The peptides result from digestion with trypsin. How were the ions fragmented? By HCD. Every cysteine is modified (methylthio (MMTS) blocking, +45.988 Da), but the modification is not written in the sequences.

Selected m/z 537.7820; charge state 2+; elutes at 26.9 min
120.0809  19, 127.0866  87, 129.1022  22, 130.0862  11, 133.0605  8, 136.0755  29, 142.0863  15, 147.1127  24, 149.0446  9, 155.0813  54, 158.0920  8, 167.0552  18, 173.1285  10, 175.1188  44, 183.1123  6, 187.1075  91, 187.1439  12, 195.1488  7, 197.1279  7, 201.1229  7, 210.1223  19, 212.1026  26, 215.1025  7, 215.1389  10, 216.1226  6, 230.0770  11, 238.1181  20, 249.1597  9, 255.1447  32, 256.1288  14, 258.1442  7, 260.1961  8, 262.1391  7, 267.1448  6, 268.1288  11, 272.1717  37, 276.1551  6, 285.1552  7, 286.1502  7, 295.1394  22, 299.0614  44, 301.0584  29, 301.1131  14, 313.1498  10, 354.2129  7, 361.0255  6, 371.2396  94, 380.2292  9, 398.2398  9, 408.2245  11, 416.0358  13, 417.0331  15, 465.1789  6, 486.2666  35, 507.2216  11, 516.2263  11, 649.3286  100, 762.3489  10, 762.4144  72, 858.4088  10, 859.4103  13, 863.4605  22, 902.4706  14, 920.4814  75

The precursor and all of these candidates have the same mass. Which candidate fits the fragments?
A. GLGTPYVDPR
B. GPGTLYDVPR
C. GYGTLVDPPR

Answer: B

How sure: 99%
Peak annotations:
127.0866  a2
136.0755  Y immonium
155.0813  b2
158.0920  y1-NH3
175.1188  y1
187.1075  int(DV-CO)
187.1439  int(TL-CO)
197.1279  int(VP)
212.1026  b3
215.1025  int(DV)
215.1389  int(TL)
238.1181  int(PGT-H2O)
255.1447  y2-NH3
256.1288  int(PGT)
272.1717  y2
285.1552  a4
295.1394  b4-H2O
313.1498  b4
354.2129  y3-NH3
371.2396  y3
408.2245  b5-H2O
486.2666  y4
649.3286  y5
762.4144  y6
863.4605  y7
902.4706  y8-H2O
920.4814  y8